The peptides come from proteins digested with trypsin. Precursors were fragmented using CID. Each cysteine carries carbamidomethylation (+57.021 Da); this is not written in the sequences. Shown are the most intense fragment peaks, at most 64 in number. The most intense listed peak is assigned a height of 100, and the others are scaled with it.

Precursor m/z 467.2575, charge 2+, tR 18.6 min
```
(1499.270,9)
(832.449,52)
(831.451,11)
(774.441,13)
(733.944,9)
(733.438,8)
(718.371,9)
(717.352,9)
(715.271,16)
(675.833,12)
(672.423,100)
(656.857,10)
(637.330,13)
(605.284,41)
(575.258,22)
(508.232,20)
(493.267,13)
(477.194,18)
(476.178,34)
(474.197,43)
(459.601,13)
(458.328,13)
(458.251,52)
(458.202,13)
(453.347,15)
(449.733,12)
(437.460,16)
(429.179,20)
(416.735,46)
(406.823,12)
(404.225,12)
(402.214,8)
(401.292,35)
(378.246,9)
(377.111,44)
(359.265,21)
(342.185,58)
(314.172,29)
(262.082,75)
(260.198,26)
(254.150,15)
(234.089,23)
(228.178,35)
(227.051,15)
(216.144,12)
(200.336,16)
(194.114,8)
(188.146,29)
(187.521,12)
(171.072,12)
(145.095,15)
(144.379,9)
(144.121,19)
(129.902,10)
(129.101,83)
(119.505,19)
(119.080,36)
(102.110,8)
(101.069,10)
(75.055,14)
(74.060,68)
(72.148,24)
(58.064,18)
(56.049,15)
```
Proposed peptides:
* TCDVVVKL 98%
Elemental formula: C40H72N10O13S
Calculated monoisotopic mass: 932.5001 Da
Bonds covered: 6 of 7
Measured neutral mass: 932.500 Da
Termini: one end was not made by the enzyme
Marked peaks: y6 = 672.423, b2 = 262.082, a1 = 74.060, y7 = 832.449, prec-H2O^2 = 458.251, y7^2 = 416.735, b3 = 377.111, int. CDVV = 474.197, b4 = 476.178, int. DVV = 314.172, y2 = 260.198, a2 = 234.089, b5 = 575.258, y3 = 359.265, y4 = 458.328